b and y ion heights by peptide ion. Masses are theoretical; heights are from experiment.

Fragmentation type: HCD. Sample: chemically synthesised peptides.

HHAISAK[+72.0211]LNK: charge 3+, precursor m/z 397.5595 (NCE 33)
147.1128(0.18) <y1>,
261.1557(0.31) <y2>,
275.1251(1.00) <b2>,
346.1622(0.23) <b3>,
374.2398(0.31) <y3>,
732.4250(0.28) <y6>

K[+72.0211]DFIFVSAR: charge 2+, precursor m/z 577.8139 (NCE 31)
175.1190(0.36) <y1>,
246.1561(0.10) <y2>,
316.1503(0.69) <b2>,
333.1881(0.31) <y3>,
362.1892(0.01) <b5^2+>,
411.7234(0.02) <b6^2+>,
432.2565(0.30) <y4>,
463.2187(0.62) <b3>,
576.3028(0.02) <b4>,
579.3250(1.00) <y5>,
692.4090(0.48) <y6>,
723.3712(0.01) <b5>,
822.4396(0.03) <b6>,
839.4774(0.64) <y7>,
954.5043(0.48) <y8>,
980.5088(0.01) <b8>

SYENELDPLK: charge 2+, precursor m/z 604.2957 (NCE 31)
147.1128(0.28) <y1>,
251.1026(0.48) <b2>,
260.1969(0.09) <y2>,
357.2496(1.00) <y3>,
380.1452(0.06) <b3>,
414.7267(0.01) <y7^2+>,
472.2766(0.26) <y4>,
494.1881(0.03) <b4>,
560.7797(0.02) <y9^2+>,
585.3607(0.17) <y5>,
623.2308(0.06) <b5>,
714.4033(0.10) <y6>,
736.3148(0.01) <b6>,
828.4462(0.39) <y7>,
957.4888(0.58) <y8>,
1061.4786(0.01) <b9>,
1120.5521(0.01) <y9>

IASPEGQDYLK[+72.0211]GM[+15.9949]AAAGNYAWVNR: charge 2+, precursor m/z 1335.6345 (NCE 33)
175.1190(1.00) <y1>,
289.1619(0.66) <y2>,
388.2303(0.41) <y3>,
574.3096(0.70) <y4>,
645.3467(0.31) <y5>,
979.4744(0.51) <y8>,
1050.5116(0.52) <y9>,
1121.5487(0.30) <y10>,
1192.5858(0.44) <y11>,
1396.6427(0.32) <y13>

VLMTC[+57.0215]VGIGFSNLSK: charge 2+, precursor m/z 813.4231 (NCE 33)
147.1128(0.13) <y1>,
213.1598(0.65) <b2>,
234.1448(0.13) <y2>,
344.2002(0.05) <b3>,
347.2289(0.07) <y3>,
445.2479(0.04) <b4>,
461.2718(0.11) <y4>,
548.3038(0.19) <y5>,
605.2786(0.04) <b5>,
695.3723(0.10) <y6>,
752.3937(0.70) <y7>,
865.4778(0.18) <y8>,
922.4993(1.00) <y9>,
1021.5677(0.41) <y10>,
1181.5983(0.30) <y11>,
1282.6460(0.32) <y12>,
1413.6865(0.16) <y13>

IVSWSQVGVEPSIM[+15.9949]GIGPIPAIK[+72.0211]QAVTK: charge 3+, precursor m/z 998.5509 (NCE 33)
147.1128(0.05) <y1>,
213.1598(0.05) <b2>,
248.1605(0.08) <y2>,
300.1918(0.04) <b3>,
347.2289(0.02) <y3>,
418.2660(0.05) <y4>,
514.3110(0.50) <y9^2+>,
546.3246(0.07) <y5>,
619.3793(0.02) <y11^2+>,
647.8901(0.03) <y12^2+>,
701.3617(0.04) <b6>,
746.4407(0.14) <y6>,
800.4301(0.13) <b7>,
857.4516(0.06) <b8>,
859.5247(0.08) <y7>,
930.5618(0.06) <y8>,
956.5200(0.09) <b9>,
1027.6146(1.00) <y9>,
1085.5626(0.14) <b10>,
1237.7515(0.52) <y11>,
1269.6473(0.04) <b12>,
1288.6932(0.02) <b24^2+>,
1294.7729(0.53) <y12>,
1407.8569(0.05) <y13>,
1464.8784(0.07) <y14>

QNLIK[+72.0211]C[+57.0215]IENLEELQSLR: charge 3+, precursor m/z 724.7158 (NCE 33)
175.1190(0.21) <y1>,
243.1088(0.13) <b2>,
288.2030(0.09) <y2>,
308.6925(0.01) <y5^2+>,
335.2001(0.10) <b5^2+>,
356.1928(0.31) <b3>,
375.2350(0.25) <y3>,
469.2769(0.17) <b4>,
471.7575(0.02) <b7^2+>,
503.2936(0.33) <y4>,
616.3777(0.36) <y5>,
669.3930(0.22) <b5>,
672.3619(0.01) <y11^2+>,
745.4203(0.69) <y6>,
874.4629(1.00) <y7>,
987.5469(0.28) <y8>,
1101.5898(0.36) <y9>,
1230.6324(0.23) <y10>,
1343.7166(0.03) <y11>

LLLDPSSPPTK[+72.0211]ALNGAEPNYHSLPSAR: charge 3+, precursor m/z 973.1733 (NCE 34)
175.1190(0.59) <y1>,
227.1754(0.94) <b2>,
246.1561(0.11) <y2>,
430.2408(0.80) <y4>,
543.3250(0.24) <y5>,
571.2911(0.12) <y10^2+>,
630.3569(0.43) <y6>,
767.4158(0.46) <y7>,
930.4792(0.11) <y8>,
1096.5583(0.83) <y20^2+>,
1141.5748(1.00) <y10>,
1270.6174(0.24) <y11>,
1398.6760(0.42) <y13>,
1512.7190(0.17) <y14>,
1625.8031(0.13) <y15>,
1696.8402(0.26) <y16>

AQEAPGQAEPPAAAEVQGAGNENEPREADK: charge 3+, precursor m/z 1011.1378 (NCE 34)
147.1128(0.09) <y1>,
200.1030(0.46) <b2>,
329.1456(0.50) <b3>,
400.1827(0.13) <b4>,
715.3734(0.20) <y6>,
1075.5090(1.00) <y21^2+>,
1076.5007(0.68) <b11>,
1258.5658(0.14) <y11>,
1316.6154(0.12) <y26^2+>,
1386.6244(0.14) <y13>

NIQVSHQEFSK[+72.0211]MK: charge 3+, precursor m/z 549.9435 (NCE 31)
147.1128(1.00) <y1>,
228.1343(0.62) <b2>,
278.1533(0.35) <y2>,
356.1928(0.28) <b3>,
356.6885(0.01) <y5^2+>,
404.2090(0.08) <b7^2+>,
455.2613(0.08) <b4>,
478.2694(0.23) <y3>,
542.2645(0.31) <b9^2+>,
553.7686(0.67) <y8^2+>,
565.3014(0.33) <y4>,
597.2846(0.89) <y9^2+>,
646.8188(0.53) <y10^2+>,
679.3522(0.02) <b6>,
710.8481(0.65) <y11^2+>,
712.3698(0.42) <y5>,
751.3588(0.04) <b12^2+>,
767.3901(0.14) <y12^2+>,
841.4124(0.43) <y6>,
969.4710(0.67) <y7>,
1083.5217(0.03) <b9>,
1106.5299(0.08) <y8>,
1193.5619(0.17) <y9>,
1292.6304(0.02) <y10>

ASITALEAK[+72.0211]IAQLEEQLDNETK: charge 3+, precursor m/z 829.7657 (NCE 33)
147.1128(0.18) <y1>,
159.0764(0.07) <b2>,
248.1605(0.32) <y2>,
272.1605(0.42) <b3>,
373.2082(0.31) <b4>,
377.2031(0.14) <y3>,
444.2453(0.26) <b5>,
491.2460(0.47) <y4>,
557.3293(0.17) <b6>,
606.2729(0.80) <y5>,
686.3719(0.30) <b7>,
719.3570(0.64) <y6>,
756.4194(0.04) <b14^2+>,
757.4091(0.27) <b8>,
847.4156(0.38) <y7>,
957.5251(0.21) <b9>,
976.4582(0.80) <y8>,
1070.6093(0.10) <b10>,
1105.5007(1.00) <y9>,
1141.6464(0.07) <b11>,
1218.5848(0.72) <y10>,
1346.6434(0.25) <y11>,
1417.6805(0.60) <y12>,
1530.7646(0.22) <y13>

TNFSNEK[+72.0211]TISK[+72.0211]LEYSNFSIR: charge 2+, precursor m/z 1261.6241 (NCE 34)
175.1190(0.38) <y1>,
216.0979(0.37) <b2>,
288.2030(0.06) <y2>,
363.1663(0.09) <b3>,
375.2350(0.20) <y3>,
522.3035(0.12) <y4>,
636.3464(0.17) <y5>,
693.2839(0.07) <b6>,
723.3784(0.23) <y6>,
886.4418(0.44) <y7>,
1015.4843(0.38) <y8>,
1128.5684(0.47) <y9>,
1328.6844(0.29) <y10>,
1415.7166(1.00) <y11>,
1528.8005(0.42) <y12>,
1629.8483(0.50) <y13>,
1829.9644(0.14) <y14>

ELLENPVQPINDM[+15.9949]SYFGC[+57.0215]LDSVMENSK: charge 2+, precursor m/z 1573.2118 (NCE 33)
147.1128(0.12) <y1>,
243.1339(1.00) <b2>,
348.1878(0.26) <y3>,
356.2180(0.20) <b3>,
477.2303(0.29) <y4>,
485.2606(0.17) <b4>,
599.3035(0.30) <b5>,
608.2708(0.70) <y5>,
696.3563(0.18) <b6>,
707.3392(0.19) <y6>,
794.3713(0.54) <y7>,
909.3982(0.24) <y8>,
1022.4823(0.19) <y9>,
1239.5344(0.21) <y11>